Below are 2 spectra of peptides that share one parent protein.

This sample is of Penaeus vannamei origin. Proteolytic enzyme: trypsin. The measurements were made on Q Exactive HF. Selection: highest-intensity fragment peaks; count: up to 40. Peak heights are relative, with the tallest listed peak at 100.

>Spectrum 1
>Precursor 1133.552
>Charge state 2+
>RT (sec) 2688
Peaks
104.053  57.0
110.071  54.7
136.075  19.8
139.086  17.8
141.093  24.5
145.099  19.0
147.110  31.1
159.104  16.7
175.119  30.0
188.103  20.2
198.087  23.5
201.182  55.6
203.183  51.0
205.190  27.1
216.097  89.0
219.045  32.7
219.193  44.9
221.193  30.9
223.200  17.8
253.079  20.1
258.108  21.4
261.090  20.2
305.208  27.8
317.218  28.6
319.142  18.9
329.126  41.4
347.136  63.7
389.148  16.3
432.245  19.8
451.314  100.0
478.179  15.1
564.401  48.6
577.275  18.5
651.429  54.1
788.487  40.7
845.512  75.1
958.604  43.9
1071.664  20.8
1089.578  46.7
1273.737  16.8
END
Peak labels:
m/z 104.053: M immonium
m/z 110.071: H immonium
m/z 188.103: a2
m/z 198.087: b2-18
m/z 216.097: b2
m/z 258.108: int. EQ
m/z 261.090: int. ME
m/z 319.142: a3
m/z 329.126: b3-18
m/z 347.136: b3
m/z 389.148: int. MEQ
m/z 451.314: y1
m/z 478.179: b4
m/z 564.401: y2
m/z 651.429: y3
m/z 788.487: y4
m/z 845.512: y5
m/z 958.604: y6
m/z 1071.664: y7
m/z 1273.737: y9
Candidates:
1. NTMMEQEESDILGHSLK[+304.2054]: confident

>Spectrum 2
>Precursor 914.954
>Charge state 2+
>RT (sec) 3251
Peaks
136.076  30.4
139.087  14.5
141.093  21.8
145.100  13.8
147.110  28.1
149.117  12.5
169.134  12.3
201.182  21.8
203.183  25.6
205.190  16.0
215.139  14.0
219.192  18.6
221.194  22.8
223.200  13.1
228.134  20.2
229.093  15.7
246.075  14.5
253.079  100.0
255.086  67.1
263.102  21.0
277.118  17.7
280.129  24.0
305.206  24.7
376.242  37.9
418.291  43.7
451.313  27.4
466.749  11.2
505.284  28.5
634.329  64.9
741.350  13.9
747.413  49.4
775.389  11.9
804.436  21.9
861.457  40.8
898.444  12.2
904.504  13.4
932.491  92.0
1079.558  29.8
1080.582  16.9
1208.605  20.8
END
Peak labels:
m/z 228.134: int. IGG
m/z 263.102: y2-17
m/z 280.129: y2
m/z 376.242: b1
m/z 505.284: b2
m/z 634.329: b3
m/z 747.413: b4
m/z 804.436: b5
m/z 861.457: b6
m/z 932.491: b7
m/z 1079.558: b8
m/z 1208.605: b9
Candidates:
1. [+304.2054]-AEEIGGAFENNLNF: confident

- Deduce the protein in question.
  Putative adenosine deaminase CECR1-like (C7M84_016425, A0A3R7MMM0).

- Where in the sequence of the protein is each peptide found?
  NTMMEQEESDILGHSLK (39-55), AEEIGGAFENNLNF (72-85).

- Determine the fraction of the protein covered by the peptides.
  That is 31 of 205 residues, so 15%.